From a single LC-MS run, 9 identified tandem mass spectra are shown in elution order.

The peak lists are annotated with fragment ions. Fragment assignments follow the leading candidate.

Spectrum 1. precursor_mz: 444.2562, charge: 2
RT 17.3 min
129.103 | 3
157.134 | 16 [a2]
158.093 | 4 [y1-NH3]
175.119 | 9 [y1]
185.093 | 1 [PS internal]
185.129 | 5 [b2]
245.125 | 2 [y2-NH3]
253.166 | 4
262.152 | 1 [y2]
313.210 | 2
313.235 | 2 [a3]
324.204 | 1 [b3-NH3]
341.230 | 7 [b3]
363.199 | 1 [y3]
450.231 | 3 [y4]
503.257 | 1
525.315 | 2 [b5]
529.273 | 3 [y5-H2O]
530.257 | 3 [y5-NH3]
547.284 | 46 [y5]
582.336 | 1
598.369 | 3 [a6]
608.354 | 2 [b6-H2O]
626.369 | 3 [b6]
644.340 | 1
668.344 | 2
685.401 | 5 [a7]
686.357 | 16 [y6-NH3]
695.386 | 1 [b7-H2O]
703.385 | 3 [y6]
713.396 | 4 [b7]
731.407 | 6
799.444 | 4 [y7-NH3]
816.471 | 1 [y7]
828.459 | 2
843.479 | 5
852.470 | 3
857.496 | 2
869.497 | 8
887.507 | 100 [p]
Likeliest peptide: ALRPSTSR
Confidence in the match: near certain
Mods: none; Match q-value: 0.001

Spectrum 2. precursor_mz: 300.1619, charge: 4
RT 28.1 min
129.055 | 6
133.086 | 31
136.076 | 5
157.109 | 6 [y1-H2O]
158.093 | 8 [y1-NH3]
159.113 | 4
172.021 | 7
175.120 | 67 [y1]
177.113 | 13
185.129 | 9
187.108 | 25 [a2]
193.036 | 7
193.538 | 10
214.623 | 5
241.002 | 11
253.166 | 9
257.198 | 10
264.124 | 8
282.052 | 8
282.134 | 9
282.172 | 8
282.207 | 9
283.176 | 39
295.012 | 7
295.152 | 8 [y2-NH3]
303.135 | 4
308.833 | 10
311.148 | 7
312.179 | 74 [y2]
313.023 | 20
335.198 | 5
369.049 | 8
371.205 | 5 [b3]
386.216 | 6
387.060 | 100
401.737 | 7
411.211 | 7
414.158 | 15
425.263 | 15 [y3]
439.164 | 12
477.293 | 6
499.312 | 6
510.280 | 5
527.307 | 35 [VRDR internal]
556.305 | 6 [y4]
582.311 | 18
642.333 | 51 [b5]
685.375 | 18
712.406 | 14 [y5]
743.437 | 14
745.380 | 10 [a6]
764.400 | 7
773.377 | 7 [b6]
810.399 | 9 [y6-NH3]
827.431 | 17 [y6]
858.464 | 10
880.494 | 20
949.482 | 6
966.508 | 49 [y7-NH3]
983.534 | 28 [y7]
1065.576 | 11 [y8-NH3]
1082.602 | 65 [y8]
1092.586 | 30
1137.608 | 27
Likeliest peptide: DVRDRMIHR
Confidence in the match: near certain
Mods: none; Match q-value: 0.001

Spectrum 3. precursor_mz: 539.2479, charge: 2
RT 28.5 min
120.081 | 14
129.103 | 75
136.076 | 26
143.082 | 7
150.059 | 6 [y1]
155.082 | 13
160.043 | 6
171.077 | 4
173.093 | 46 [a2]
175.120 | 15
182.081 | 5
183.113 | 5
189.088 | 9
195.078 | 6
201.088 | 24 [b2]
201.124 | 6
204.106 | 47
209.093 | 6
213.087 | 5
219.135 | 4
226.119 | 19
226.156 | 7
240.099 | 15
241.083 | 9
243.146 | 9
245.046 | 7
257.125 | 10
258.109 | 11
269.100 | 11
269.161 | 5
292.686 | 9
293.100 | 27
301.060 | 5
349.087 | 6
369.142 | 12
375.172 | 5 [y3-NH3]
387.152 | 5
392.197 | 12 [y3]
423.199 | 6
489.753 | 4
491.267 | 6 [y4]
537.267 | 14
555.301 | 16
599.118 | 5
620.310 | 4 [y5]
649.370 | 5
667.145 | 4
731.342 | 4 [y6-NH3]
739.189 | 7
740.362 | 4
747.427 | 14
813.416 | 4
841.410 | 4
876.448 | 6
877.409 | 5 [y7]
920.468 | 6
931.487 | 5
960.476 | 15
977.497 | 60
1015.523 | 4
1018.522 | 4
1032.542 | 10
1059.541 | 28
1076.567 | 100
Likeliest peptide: AEEQEVNKM
Confidence in the match: very likely
Mods: none; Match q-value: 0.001

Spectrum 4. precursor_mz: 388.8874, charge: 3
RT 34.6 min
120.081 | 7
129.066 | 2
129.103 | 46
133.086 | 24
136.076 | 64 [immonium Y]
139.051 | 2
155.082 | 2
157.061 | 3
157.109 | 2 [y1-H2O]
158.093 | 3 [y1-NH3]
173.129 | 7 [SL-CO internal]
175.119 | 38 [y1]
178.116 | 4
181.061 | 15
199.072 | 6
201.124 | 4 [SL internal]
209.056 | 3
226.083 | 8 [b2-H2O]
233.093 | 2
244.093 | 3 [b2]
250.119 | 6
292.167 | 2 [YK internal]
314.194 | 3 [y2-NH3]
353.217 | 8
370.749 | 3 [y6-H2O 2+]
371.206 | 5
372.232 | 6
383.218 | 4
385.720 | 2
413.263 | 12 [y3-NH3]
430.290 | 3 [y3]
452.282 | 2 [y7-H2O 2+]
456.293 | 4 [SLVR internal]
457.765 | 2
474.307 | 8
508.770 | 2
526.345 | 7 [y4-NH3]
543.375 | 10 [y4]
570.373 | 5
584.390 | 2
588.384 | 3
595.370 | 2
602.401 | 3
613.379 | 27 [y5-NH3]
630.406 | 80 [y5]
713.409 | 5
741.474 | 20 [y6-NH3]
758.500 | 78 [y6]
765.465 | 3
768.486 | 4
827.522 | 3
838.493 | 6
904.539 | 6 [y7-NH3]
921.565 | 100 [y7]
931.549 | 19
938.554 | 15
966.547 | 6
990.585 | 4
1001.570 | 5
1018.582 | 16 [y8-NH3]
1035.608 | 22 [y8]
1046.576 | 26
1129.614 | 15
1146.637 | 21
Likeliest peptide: ENYKSLVRR
Confidence in the match: near certain
Mods: none; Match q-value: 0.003

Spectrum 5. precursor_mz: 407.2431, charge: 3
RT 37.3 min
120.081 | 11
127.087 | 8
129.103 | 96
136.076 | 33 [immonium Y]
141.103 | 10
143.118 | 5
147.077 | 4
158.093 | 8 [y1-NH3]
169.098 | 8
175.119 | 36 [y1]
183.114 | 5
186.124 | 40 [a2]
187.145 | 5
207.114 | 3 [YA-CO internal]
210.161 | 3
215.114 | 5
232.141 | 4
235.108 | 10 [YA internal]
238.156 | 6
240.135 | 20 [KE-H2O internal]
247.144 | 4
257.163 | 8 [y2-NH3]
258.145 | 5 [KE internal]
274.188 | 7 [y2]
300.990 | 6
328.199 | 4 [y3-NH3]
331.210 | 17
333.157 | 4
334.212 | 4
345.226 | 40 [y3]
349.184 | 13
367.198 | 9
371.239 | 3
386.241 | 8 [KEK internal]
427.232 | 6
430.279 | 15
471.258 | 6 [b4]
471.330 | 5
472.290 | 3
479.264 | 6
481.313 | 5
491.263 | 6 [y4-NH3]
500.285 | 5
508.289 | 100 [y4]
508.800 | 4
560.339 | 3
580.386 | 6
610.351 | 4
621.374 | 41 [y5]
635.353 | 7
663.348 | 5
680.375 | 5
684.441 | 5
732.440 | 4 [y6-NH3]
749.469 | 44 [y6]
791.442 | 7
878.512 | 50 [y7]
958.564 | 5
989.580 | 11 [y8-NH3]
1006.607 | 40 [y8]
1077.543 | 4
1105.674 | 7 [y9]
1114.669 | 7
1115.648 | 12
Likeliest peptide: NVKEKIYAVR
Confidence in the match: near certain
Mods: none; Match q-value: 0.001

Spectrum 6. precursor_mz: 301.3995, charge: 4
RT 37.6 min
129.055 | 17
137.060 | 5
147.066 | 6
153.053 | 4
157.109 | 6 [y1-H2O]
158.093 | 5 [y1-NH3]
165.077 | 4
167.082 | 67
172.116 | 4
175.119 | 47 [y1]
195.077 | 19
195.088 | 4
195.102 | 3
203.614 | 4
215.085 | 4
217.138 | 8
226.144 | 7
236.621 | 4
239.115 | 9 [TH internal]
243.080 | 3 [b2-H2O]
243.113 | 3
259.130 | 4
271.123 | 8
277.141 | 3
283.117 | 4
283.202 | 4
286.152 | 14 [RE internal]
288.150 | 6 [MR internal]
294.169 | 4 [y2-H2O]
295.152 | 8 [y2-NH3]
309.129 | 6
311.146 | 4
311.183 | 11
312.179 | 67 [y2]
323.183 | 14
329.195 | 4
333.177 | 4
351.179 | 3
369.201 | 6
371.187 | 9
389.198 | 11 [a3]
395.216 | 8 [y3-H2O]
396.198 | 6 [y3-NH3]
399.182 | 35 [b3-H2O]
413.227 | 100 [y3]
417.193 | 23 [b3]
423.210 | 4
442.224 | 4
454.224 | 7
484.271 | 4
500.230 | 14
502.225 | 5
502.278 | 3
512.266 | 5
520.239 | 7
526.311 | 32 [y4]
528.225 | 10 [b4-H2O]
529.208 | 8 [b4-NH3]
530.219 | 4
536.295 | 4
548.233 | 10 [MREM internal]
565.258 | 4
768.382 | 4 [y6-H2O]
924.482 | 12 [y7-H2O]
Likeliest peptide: EMREMLTHR
Confidence in the match: near certain
Mods: none; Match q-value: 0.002

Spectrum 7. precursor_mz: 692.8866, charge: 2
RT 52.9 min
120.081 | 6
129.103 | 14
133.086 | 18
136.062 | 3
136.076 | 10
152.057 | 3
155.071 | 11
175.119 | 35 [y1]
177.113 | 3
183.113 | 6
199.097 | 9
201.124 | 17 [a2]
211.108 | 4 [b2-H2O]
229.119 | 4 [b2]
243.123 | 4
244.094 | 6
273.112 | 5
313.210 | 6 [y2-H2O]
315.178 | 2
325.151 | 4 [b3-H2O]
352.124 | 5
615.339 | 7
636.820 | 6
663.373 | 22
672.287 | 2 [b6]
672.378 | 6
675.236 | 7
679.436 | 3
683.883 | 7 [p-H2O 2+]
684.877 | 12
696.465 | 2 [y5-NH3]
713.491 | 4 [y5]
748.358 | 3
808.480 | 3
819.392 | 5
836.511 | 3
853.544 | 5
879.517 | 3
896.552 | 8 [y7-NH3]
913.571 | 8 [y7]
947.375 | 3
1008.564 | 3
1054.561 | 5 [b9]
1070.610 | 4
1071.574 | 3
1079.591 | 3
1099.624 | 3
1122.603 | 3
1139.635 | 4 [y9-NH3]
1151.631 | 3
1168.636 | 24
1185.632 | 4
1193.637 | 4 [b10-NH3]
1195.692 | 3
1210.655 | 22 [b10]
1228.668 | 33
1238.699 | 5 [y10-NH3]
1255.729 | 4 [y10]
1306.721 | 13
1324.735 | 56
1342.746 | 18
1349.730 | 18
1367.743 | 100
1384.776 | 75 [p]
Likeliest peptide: EVNEAELLRRR
Confidence in the match: near certain
Mods: none; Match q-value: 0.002

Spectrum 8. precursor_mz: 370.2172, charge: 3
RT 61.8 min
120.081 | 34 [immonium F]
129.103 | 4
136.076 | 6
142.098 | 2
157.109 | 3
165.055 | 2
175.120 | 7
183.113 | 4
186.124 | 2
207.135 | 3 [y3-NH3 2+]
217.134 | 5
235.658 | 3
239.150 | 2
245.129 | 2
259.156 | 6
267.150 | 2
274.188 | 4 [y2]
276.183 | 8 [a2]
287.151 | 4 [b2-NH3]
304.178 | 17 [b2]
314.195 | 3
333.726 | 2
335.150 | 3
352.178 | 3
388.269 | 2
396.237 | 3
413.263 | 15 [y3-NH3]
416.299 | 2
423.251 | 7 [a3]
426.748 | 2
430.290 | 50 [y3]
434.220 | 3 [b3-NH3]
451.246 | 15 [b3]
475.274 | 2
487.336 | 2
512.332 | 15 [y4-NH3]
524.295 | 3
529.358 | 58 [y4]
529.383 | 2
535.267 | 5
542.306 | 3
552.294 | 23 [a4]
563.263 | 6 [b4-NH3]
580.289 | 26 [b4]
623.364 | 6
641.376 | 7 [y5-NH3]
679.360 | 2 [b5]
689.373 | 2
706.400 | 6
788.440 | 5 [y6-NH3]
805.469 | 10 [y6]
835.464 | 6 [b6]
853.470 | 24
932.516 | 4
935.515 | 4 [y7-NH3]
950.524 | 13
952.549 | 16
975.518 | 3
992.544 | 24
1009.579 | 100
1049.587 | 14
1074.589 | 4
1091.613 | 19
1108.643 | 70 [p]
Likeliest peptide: RFFEVRRV
Confidence in the match: near certain
Mods: none; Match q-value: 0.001

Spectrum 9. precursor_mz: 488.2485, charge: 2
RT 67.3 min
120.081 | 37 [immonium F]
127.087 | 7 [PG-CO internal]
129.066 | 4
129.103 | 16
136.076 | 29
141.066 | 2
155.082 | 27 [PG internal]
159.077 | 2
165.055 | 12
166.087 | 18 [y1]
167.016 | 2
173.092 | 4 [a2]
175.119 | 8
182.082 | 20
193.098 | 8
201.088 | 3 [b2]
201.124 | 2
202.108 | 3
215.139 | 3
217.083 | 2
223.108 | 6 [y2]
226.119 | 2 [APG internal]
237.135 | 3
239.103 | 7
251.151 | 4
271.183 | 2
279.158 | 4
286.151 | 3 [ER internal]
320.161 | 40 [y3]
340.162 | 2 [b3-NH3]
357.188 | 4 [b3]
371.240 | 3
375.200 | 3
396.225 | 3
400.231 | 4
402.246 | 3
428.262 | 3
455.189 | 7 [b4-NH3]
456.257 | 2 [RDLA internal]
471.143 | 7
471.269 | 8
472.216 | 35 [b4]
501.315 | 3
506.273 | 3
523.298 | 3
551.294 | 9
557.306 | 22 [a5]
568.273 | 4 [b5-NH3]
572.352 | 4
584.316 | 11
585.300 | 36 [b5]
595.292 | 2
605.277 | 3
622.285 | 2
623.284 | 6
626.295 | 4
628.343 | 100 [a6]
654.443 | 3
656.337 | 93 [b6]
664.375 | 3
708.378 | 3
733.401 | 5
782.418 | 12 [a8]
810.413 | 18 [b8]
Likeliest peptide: AERDLAPGF
Confidence in the match: near certain
Mods: none; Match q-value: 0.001

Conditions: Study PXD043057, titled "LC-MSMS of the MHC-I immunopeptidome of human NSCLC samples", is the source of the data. Sample origin: Homo sapiens. Experimental condition: material: lung tumor tissue; clinical group: non-small cell lung carcinoma; extract: MHC class I immunoprecipitation (W6/32), eluted peptides. These peptides were analyzed without prior protease digestion. The data come from orbitrap.